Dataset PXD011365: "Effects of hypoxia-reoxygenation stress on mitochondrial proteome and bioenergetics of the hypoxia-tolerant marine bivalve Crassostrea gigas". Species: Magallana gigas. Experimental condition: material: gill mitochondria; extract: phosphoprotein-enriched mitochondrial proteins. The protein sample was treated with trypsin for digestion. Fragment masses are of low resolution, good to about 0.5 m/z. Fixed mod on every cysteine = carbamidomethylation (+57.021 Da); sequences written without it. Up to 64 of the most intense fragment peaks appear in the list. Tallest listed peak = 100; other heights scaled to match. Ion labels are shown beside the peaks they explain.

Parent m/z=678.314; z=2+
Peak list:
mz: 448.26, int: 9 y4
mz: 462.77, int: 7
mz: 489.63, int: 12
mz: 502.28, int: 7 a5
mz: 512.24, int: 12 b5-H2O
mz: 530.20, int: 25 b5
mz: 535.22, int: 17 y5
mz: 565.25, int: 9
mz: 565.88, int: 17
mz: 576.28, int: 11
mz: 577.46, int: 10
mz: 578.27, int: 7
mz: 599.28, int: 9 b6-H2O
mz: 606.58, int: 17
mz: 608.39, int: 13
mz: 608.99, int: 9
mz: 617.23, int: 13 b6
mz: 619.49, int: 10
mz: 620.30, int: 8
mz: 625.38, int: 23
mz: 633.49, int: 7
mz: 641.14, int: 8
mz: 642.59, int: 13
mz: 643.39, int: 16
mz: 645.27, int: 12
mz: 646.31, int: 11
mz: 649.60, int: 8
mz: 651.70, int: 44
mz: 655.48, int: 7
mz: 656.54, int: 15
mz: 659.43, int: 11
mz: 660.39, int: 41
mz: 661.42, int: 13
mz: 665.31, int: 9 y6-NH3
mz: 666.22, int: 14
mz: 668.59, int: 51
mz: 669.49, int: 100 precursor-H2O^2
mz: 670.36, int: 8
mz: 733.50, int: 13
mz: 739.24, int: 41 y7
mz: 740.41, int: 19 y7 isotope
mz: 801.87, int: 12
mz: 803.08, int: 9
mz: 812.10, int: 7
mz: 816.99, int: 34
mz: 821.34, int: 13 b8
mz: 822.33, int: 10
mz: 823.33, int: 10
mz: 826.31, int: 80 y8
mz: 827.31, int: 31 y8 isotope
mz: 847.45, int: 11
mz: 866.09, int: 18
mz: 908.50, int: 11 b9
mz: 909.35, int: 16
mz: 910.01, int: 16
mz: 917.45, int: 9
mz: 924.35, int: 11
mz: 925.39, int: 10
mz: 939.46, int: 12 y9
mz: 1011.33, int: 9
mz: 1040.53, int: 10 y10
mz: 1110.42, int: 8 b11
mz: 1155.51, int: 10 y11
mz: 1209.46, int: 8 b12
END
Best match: AEDTLSGFSSDVK
Match confidence: strong
PTMs: none
Elemental formula: C57H90N14O24
Calculated mass: 1354.6252 Da
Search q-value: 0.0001